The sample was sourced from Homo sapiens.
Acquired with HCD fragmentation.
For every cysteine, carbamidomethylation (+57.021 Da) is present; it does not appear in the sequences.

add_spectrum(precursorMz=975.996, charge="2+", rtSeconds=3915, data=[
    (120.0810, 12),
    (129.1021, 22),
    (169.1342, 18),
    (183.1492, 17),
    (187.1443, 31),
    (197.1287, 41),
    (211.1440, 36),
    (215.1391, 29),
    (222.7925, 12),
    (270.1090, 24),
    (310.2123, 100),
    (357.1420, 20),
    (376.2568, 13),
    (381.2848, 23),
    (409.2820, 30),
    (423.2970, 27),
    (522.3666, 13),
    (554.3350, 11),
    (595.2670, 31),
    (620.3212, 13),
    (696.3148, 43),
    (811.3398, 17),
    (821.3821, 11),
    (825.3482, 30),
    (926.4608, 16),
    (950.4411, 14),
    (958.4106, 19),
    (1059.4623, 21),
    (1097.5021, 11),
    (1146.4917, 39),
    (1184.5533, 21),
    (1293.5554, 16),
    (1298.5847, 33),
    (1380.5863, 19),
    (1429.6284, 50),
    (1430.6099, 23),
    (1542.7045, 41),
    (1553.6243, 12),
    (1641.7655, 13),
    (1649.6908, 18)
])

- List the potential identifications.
  * VPLVLMNSFNTDEDTKK - 99%

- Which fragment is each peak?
  120.0810 Imm-F; 129.1021 y1-H2O; 169.1342 a2; 183.1492 internal PL-CO; 197.1287 b2; 211.1440 internal PL; 310.2123 b3; 376.2568 y3; 381.2848 a4; 409.2820 b4; 423.2970 internal PLVL; 522.3666 b5; 554.3350 internal PLVLM; 620.3212 y5; 821.3821 y14 2+; 926.4608 y16 2+; 950.4411 y8; 1097.5021 y9; 1184.5533 y10; 1298.5847 y11; 1429.6284 y12; 1542.7045 y13; 1641.7655 y14